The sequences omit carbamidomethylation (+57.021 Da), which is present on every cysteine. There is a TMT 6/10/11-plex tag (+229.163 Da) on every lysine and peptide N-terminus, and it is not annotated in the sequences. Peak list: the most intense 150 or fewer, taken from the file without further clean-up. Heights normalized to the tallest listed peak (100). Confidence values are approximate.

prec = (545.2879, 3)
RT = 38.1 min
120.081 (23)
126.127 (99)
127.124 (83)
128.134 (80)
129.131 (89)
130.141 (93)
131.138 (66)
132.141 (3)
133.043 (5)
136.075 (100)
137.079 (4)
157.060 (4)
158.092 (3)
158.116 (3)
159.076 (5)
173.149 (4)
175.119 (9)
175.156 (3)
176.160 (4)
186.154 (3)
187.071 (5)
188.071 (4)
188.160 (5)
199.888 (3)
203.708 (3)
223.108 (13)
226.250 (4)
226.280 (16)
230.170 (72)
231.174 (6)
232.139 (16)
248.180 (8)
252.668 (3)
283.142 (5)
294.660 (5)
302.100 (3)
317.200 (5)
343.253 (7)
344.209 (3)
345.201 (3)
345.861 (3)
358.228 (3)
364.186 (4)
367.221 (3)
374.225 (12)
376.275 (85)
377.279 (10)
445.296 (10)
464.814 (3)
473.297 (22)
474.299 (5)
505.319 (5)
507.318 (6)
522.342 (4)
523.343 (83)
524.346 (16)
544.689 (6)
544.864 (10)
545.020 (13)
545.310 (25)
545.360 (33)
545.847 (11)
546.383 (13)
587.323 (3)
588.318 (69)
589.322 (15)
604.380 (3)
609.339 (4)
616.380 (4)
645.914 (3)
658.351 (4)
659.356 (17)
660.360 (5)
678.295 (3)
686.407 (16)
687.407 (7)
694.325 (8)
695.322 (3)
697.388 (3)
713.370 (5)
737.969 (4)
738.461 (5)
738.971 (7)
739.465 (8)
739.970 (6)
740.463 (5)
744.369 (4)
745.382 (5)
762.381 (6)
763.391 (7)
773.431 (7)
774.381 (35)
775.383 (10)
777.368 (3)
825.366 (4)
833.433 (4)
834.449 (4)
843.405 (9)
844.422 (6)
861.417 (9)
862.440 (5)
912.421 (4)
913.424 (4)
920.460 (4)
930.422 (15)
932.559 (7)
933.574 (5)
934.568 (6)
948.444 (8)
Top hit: SGVDADSSYFK
Match probability: 99%
Mods: only the fixed ones | Formula: C67[13C]8H114N14[15N]2O24 | Monoisotopic mass: 1632.8401 Da | Precursor mass error: +1.1 ppm | Explained intensity: 73% | Bond coverage: 10 of 10 | Source protein: Dehydrogenase/reductase SDR family member 7 (DHRS7, Q9Y394) | Position in protein: 322-332 | Organism: Homo sapiens
Assignments: {"120.08": "Imm-F", "126.13": "reporter", "127.12": "reporter", "128.13": "reporter", "129.13": "reporter", "130.14": "reporter", "131.14": "reporter", "132.14": "reporter iso1", "136.08": "Imm-Y", "137.08": "Imm-Y iso1", "159.08": "internal DA-28", "187.07": "internal DA", "230.17": "cleaved tag", "231.17": "cleaved tag iso1", "302.10": "internal DAD", "317.20": "b1", "374.23": "b2", "376.28": "y1", "377.28": "y1 iso1", "445.30": "a3", "473.30": "b3", "474.30": "b3 iso1", "523.34": "y2", "524.35": "y2 iso1", "588.32": "b4", "589.32": "b4 iso1", "659.36": "b5", "660.36": "b5 iso1", "686.41": "y3", "687.41": "y3 iso1", "773.43": "y4", "774.38": "b6", "775.38": "b6 iso1", "843.41": "b7-18", "861.42": "b7", "948.44": "b8"}

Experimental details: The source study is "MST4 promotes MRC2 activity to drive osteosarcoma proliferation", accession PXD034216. The sample is from Homo sapiens. Sample conditions: strain: SaOS-2; material: osteosarcoma cells; tmt mix: MST4 overexpression and empty vector control, three replicates each. Digest: trypsin. For these measurements the instrument was Orbitrap Fusion and fragmentation was done by HCD.